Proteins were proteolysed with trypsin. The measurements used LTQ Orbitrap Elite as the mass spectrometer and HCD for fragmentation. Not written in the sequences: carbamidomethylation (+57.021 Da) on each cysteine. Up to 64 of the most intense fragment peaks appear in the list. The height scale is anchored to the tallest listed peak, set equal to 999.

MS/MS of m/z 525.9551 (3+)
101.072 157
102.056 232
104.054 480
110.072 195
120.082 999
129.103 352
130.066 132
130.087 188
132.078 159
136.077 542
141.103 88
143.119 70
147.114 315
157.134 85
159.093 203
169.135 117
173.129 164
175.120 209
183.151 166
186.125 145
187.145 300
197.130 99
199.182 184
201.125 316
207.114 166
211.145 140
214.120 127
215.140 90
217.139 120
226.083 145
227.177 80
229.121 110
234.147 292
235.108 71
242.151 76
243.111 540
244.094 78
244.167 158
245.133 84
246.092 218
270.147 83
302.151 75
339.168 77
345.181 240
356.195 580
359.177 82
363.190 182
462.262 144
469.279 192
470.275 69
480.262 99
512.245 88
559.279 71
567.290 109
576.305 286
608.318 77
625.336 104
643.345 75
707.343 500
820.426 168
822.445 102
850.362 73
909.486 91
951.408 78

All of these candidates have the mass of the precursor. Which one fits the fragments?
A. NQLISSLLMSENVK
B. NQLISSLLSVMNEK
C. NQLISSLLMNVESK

NQLISSLLMNVESK, choice C. Per candidate, the matched b and y ions number 9 for A, 7 for B and 11 for C.

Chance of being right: 99%
Peak annotations:
mz,ion
101.072,immonium Q
102.056,immonium E
104.054,immonium M
129.103,y1-H2O
130.087,y1-NH3
147.114,y1
226.083,b2-NH3
234.147,y2
243.111,b2
339.168,b3-NH3
345.181,y3-H2O
356.195,b3
359.177,internal-LMN
363.190,y3
462.262,y4
469.279,b4
559.279,y5-NH3
576.305,y5
625.336,b6-H2O
643.345,b6
707.343,y6
820.426,y7